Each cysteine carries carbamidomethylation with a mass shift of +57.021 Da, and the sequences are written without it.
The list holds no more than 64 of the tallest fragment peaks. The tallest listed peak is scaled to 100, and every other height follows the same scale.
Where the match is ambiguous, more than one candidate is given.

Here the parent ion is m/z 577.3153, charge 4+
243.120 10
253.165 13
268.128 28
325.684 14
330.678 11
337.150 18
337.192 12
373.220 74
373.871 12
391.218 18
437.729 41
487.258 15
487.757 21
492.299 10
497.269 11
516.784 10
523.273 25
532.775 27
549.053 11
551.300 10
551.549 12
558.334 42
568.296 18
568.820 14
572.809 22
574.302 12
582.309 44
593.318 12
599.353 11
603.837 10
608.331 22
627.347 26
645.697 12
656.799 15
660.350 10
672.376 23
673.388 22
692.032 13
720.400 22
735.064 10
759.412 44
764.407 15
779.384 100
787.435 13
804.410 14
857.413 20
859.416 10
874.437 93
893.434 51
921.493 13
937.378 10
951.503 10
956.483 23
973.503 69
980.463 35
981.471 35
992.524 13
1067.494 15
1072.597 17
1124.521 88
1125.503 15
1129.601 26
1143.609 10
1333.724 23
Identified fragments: 373.220 (y3 +PTR); 558.334 (y5 +GK); 672.376 (y6 +N); 759.412 (y7 +S); 874.437 (y8 +D); 437.729 (y8^2); 973.503 (y9 +V); 487.258 (y9^2); 1143.609 (y11 +AV); 645.697 (y19^3); 627.347 (b6); 764.407 (b7 +H); 532.775 (b10^2 +VSN); 582.309 (b11^2 +V); 1333.724 (b13 +AV); 857.413 (y8-NH3); 956.483 (y9-NH3); 599.353 (a6); 572.809 (precursor-H2O^4)
Sequence: NKEAALHVSNVAVVDSNGKPTR - 0.90
Calculated mass: 2305.2139 Da
Cleavages seen: 11 of 21
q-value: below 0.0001
Source protein: Large ribosomal subunit protein uL24 (rplX, B8H4E5)
Residues: 60-81
Organism: Caulobacter vibrioides
Observed mass: 2305.232 Da

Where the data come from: The sample was sourced from Caulobacter vibrioides NA1000. Experimental condition: strain: NA1000; material: whole cells. Protein cleavage by trypsin. Data acquired on timsTOF Pro.